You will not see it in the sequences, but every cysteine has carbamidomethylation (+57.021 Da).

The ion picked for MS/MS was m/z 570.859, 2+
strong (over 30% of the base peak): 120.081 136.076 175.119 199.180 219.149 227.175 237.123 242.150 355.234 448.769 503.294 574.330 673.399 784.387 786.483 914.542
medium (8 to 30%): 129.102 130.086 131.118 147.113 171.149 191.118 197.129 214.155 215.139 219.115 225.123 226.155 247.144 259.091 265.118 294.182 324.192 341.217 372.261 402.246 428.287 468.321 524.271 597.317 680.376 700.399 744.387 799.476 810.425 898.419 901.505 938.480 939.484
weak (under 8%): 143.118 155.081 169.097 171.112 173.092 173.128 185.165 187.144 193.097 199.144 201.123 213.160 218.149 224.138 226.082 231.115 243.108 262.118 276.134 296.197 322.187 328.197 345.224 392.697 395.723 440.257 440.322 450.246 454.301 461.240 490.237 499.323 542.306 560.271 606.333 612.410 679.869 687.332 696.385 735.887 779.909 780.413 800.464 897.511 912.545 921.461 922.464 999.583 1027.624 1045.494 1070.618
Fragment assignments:
175.119: y1 +R
345.224: y3 +AV
402.246: y4 +G
503.294: y5 +T
574.330: y6 +A
673.399: y7 +V
786.483: y8 +L
914.542: y9 +Q
1027.624: y10 +L
227.175: b2 +IL
355.234: b3 +Q
468.321: b4 +L
328.197: y3-NH3
897.511: y9-NH3
448.769: y9-H2O++
199.180: a2
440.322: a4
143.118: VA-CO internal
155.081: AT-H2O internal
171.112: VA internal
173.092: AT internal
185.165: LV-CO internal
213.160: LV internal
214.155: LQ-CO internal
242.150: LQ internal
341.217: QLV internal
454.301: LQLV internal
Candidates, best first: {"ILQLVATGAVR": "99%"}
Formula: C51H93N15O14 | Calculated monoisotopic mass: 1139.7026 Da | Bond coverage: 9 of 10 | Protein's organism: Homo sapiens | Order not fixed by the main ion series: A9-V10

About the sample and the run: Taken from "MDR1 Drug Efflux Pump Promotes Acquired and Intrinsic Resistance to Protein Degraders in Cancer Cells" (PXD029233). Taxon: Homo sapiens. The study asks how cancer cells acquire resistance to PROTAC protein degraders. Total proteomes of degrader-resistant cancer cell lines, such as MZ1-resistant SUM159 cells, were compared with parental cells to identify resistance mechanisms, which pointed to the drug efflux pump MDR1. Proteolysis was carried out with trypsin. These are HCD spectra.